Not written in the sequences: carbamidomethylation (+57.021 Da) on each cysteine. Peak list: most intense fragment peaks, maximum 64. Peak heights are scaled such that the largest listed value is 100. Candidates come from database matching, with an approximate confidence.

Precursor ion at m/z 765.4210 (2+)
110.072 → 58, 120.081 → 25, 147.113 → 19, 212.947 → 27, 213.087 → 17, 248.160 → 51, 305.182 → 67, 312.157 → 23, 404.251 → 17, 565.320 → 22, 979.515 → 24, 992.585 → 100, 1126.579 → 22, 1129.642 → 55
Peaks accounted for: [(110.072, "imm H"), (120.081, "imm F"), (147.113, "y1"), (213.087, "b2-H2O"), (248.160, "y2"), (305.182, "y3"), (312.157, "b3-H2O"), (404.251, "y4"), (565.320, "y11++"), (979.515, "b10"), (992.585, "y10"), (1126.579, "b11"), (1129.642, "y11")]
Top candidate: ETVAHGGTILFVGTK
Conf.: near certain
Modified residues: none
Matched intensity: 95%
Bonds covered: 7 of 14
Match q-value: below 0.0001
Precursor neutral mass: 1528.827 Da

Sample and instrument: This one is from Microbacterium sp. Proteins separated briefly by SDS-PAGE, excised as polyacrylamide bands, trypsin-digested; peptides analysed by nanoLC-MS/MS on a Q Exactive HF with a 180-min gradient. Sample conditions: strain: Viu2A. Cleavage enzyme: trypsin. These spectra were measured on Q Exactive HF.